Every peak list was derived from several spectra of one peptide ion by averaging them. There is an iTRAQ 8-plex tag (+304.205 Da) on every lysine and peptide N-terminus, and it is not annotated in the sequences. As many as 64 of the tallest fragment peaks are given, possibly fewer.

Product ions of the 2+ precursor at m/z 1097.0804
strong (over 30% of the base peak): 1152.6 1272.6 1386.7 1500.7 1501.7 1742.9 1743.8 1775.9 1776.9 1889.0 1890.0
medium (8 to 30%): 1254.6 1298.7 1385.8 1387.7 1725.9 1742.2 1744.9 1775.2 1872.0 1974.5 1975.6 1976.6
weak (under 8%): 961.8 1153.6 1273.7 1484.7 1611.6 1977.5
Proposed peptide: IFEIDNDFSDLEK, probability 0.99
Theoretical neutral mass: 2192.1462 Da
Explained intensity: 55%
Source protein: Acetyl-coenzyme A carboxylase carboxyl transferase subunit beta, chloroplastic (accD, P56765)
Position in protein: 104-116
Protein's organism: Arabidopsis thaliana
Order taken from the database: F2-I4, D5-F8, L11-E12
Assignments:
y8-NH3 1254.6
b8 1298.7
b9 1385.8
y9 1386.7
y9 isotope 1387.7
b10 1500.7
b10 isotope 1501.7
b12-NH3 1725.9
b12 1742.9
b12 isotope 1743.8
y12 1775.9
y12 isotope 1776.9

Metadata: The specimen is from Arabidopsis thaliana. MS2 fragmentation method: CID. Low-resolution MS/MS; allow 0.5 m/z on fragment masses.